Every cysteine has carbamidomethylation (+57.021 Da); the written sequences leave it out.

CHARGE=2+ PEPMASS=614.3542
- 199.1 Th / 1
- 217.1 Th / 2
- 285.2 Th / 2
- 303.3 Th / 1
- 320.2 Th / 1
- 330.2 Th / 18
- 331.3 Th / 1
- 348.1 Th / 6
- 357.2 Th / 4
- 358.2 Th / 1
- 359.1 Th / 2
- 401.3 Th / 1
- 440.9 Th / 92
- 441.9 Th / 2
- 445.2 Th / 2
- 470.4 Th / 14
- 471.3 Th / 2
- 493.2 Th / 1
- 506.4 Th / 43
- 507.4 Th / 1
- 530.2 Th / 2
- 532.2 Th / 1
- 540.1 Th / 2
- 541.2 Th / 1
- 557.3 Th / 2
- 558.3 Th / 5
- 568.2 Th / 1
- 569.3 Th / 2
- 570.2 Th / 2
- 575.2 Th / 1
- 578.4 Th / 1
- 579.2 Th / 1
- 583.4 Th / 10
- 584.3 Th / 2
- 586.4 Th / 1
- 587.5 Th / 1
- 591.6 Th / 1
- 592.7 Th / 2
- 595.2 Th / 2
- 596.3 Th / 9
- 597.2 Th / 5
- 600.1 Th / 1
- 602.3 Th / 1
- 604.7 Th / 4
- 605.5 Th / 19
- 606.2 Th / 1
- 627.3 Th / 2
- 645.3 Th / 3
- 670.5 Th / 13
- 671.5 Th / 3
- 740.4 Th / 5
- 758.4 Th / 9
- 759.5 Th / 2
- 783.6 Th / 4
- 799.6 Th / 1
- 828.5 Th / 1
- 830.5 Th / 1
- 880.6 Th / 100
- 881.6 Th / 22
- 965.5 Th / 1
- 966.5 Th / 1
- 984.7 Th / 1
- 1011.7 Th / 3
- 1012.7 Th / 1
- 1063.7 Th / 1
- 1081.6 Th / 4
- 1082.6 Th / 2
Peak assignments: y4+ 470.4, y5+ 583.4, y6+ 670.5, y7+ 783.6, y8+ 880.6, y8++ 440.9, y9+ 1011.7, y9++ 506.4, b2+ 217.1, b3+ 348.1, b5+ 558.3, b6+ 645.3, b7+ 758.4, b10+ 1081.6, b3-H2O+ 330.2, b6-H2O+ 627.3, b7-H2O+ 740.4, parent-H2O++ 605.5, y4+ iso1 471.3, y5+ iso1 584.3, y6+ iso1 671.5, b7+ iso1 759.5, y8+ iso1 881.6, y9+ iso1 1012.7, b10+ iso1 1082.6
Sequence: DTMPISLPIIK
Assignment confidence: 0.99
Protein match: MIEAP domain-containing protein (CGI_10019836, K1RLL7) | Position in protein: 360-370

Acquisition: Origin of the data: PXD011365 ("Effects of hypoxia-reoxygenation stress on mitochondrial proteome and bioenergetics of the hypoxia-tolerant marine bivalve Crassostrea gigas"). Sample source (organism): Magallana gigas. Sample conditions: material: gill mitochondria; extract: phosphoprotein-enriched mitochondrial proteins. The digest was prepared with trypsin. Fragment m/z values are accurate only to about 0.5.